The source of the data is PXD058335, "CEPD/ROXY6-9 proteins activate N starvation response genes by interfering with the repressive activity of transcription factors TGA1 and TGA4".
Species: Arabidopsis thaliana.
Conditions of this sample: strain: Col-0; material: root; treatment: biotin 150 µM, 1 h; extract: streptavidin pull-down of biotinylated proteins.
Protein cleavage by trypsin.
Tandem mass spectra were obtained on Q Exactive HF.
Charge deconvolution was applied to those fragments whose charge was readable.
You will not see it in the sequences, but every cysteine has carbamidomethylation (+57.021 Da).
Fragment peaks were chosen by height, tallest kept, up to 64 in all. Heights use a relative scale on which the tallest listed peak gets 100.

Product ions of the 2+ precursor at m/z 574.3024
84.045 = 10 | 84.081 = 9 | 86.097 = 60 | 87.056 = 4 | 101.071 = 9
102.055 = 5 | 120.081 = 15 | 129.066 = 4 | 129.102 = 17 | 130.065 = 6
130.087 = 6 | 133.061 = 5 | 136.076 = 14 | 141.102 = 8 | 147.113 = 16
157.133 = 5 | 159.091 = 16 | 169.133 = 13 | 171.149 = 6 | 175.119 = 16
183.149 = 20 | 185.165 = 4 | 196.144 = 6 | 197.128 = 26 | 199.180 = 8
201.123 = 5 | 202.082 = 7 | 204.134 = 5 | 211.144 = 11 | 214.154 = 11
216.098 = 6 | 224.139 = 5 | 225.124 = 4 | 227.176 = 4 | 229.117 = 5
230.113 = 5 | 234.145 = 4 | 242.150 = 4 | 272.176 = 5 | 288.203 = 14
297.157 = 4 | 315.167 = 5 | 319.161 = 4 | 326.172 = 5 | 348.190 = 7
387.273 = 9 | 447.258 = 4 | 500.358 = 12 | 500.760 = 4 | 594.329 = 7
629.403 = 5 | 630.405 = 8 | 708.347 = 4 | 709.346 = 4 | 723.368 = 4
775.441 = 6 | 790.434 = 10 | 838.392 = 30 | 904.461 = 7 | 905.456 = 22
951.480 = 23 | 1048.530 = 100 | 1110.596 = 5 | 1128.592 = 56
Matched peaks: 147.113 = y1; 234.145 = y2; 348.190 = y3; 447.258 = y4; 594.329 = y5; 723.368 = y6; 838.392 = y7; 951.480 = y8; 1048.530 = y9; 197.128 = b2; 129.102 = y1-H2O; 130.087 = y1-NH3; 169.133 = a2; 183.149 = internal PL-CO; 201.123 = internal LD-CO; 202.082 = internal NS; 211.144 = internal PL; 229.117 = internal LD; 326.172 = internal PLD; 84.045 = immonium E-H2O; 84.081 = immonium K-NH3; 86.097 = immonium L/I; 87.056 = immonium N; 102.055 = immonium E; 120.081 = immonium F
Putative peptide: VPLDEFVNSK
Match probability: 0.99
Modified residues: none
Molecular formula: C52H82N12O17
Theoretical neutral mass: 1146.5921 Da
Precursor mass error: -1.6 ppm
Intensity explained: 55%
Bonds covered: 9 of 9
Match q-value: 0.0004
Stretches of unproven order: none